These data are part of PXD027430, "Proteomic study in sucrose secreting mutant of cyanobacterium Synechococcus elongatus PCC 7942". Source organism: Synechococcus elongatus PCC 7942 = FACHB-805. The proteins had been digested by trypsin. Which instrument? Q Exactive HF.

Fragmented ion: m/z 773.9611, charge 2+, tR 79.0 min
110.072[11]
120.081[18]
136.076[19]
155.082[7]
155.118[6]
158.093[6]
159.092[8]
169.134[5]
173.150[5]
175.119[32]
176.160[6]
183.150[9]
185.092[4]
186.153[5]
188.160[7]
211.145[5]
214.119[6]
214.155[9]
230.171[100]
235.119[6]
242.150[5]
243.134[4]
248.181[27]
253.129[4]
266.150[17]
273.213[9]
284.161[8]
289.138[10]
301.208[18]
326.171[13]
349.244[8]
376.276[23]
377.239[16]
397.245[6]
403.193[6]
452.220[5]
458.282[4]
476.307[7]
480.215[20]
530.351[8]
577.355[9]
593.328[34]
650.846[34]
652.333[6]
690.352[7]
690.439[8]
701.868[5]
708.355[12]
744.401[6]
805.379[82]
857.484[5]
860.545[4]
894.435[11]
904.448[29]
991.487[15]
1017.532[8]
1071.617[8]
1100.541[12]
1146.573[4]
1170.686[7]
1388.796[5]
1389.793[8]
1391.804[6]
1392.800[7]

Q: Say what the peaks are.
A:
| m/z | ion |
|---|---|
| 230.17 | whole tag |
| 175.12 | y1 |
| 120.08 | immonium F |
| 377.24 | b1 |
| 577.36 | b3 |
| 1071.62 | y11 |
| 349.24 | a1 |
| 690.44 | b4 |
| 1170.69 | y12 |
| 476.31 | b2 |
| 744.40 | y8 |
| 158.09 | y1-NH3 |
| 857.48 | y9 |
| 860.55 | b6 |

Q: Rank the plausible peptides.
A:
1) (+229.16)-FVTLLGAGAALER, 0.99